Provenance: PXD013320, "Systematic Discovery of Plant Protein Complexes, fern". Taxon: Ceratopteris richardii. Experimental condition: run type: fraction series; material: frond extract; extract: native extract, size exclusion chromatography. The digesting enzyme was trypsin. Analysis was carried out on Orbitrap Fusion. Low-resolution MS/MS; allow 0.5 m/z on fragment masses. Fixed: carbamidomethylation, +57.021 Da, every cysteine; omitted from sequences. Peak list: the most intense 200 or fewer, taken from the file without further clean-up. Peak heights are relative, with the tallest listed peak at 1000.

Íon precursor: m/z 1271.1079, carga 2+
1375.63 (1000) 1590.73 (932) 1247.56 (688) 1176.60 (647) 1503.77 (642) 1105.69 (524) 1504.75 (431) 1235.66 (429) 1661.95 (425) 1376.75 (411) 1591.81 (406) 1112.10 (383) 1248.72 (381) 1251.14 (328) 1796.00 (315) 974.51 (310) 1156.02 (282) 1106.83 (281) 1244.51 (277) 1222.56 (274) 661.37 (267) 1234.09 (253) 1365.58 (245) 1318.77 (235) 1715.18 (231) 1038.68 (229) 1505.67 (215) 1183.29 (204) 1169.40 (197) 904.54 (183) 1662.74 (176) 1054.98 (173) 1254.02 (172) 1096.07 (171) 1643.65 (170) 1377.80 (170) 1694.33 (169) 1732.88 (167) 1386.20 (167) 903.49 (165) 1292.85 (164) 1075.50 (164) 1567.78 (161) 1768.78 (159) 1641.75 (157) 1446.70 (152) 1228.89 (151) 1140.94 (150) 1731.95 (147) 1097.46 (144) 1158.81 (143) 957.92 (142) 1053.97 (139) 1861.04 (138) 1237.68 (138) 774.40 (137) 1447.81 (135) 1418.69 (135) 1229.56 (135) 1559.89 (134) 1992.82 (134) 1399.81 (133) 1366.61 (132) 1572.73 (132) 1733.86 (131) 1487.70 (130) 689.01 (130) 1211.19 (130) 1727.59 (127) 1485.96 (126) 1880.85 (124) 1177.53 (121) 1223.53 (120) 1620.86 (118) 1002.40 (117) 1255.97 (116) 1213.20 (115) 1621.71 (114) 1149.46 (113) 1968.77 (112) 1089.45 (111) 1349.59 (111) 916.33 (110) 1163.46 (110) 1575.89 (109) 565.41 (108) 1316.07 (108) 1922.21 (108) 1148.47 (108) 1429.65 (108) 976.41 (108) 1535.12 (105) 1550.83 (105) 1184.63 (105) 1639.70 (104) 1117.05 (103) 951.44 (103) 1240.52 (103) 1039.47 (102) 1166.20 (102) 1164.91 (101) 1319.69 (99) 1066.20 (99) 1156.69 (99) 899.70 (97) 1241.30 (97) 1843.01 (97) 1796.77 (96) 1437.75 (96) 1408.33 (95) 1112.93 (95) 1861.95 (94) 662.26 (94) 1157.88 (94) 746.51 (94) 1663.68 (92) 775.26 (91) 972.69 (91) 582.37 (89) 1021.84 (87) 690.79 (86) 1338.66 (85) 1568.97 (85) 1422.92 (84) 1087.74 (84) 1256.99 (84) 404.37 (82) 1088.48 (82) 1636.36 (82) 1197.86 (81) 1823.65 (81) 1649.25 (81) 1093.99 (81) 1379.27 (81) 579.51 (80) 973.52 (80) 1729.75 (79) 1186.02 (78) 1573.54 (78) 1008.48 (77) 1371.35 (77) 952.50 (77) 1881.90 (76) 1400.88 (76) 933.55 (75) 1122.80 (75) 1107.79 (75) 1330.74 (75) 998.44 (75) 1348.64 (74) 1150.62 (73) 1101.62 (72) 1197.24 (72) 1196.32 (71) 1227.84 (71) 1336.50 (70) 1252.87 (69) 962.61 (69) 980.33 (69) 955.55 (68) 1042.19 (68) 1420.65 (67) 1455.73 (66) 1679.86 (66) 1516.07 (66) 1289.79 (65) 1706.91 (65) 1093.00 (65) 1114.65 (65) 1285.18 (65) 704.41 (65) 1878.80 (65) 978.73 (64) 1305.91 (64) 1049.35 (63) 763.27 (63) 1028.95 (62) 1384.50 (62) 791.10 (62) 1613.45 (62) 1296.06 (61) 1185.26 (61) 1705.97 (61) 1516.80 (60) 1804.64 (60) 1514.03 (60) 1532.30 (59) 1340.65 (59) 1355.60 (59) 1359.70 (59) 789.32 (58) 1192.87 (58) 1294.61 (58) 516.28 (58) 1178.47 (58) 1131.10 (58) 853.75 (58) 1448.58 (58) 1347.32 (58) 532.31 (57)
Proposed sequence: MVVSTYQAASGAGAAAMAELEQQTR
Estimated probability: 99%
Runners-up: none found
Elemental formula: C105H173N31O38S2 | Calculated mass: 2540.1999 Da | Mass error: +0.5 ppm | Cleavages seen: 16 of 24 | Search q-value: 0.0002 | Protein: aspartate-semialdehyde dehydrogenase (KP509_32G002900, A0A8T2QSM0) | Taxon: Ceratopteris richardii | Order not fixed by the main ion series: M1-Y6, Q7-A8, Q23-R25
Peak annotations: y3 at 404.37; y4 at 532.31; y5 at 661.37; y6 at 774.40; y7 at 903.49; y8 at 974.51; y9 at 1105.69; y10 at 1176.60; y11 at 1247.56; y12 at 1318.77; y13 at 1375.63; y14 at 1446.70; y15 at 1503.77; y16 at 1590.73; y17 at 1661.95; y19 at 1861.04; b9 at 951.44; b10 at 1038.68; b14 at 1294.61; b15 at 1365.58; b17 at 1567.78; b20 at 1880.85; b9-H2O at 933.55; b15-NH3 at 1348.64; b16-H2O at 1418.69; b18-H2O at 1620.86; y5 iso1 at 662.26; b9 iso1 at 952.50; y9 iso1 at 1106.83; y10 iso1 at 1177.53; y11 iso1 at 1248.72; y12 iso1 at 1319.69; b15 iso1 at 1366.61; y13 iso1 at 1376.75; y14 iso1 at 1447.81; y15 iso1 at 1504.75; b17 iso1 at 1568.97; y16 iso1 at 1591.81; b18-H2O iso1 at 1621.71; y19 iso1 at 1861.95; b20 iso1 at 1881.90